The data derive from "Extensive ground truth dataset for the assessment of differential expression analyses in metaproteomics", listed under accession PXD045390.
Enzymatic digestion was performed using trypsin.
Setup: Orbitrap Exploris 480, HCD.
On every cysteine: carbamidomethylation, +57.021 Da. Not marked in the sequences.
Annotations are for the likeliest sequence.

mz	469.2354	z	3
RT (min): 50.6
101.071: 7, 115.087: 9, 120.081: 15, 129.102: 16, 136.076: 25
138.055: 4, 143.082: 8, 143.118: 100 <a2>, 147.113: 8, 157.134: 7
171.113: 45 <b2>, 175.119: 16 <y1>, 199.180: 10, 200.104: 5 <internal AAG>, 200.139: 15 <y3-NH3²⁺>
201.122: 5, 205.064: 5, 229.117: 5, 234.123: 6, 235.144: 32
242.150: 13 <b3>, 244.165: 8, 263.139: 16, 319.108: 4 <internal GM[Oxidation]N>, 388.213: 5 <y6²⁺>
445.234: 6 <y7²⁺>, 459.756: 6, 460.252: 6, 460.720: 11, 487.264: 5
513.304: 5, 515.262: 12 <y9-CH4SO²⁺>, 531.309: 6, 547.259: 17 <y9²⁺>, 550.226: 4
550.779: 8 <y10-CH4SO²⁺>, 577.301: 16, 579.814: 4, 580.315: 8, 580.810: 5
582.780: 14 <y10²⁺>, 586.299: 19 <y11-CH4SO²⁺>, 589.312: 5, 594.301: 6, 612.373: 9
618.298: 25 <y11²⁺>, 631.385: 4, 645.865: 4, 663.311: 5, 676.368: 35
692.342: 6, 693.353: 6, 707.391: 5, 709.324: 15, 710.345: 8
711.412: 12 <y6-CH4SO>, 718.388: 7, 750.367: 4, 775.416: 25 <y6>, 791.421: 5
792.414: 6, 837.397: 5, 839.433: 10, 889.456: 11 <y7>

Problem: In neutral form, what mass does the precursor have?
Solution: The value is 1404.684 Da, the product of (m/z − 1.00728) and 3.

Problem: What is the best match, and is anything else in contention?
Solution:
#1 AVAAGM[Oxidation]NPM[Oxidation]DLKR [90%]
#2 AVASGMNPM[Oxidation]DLKR [5%]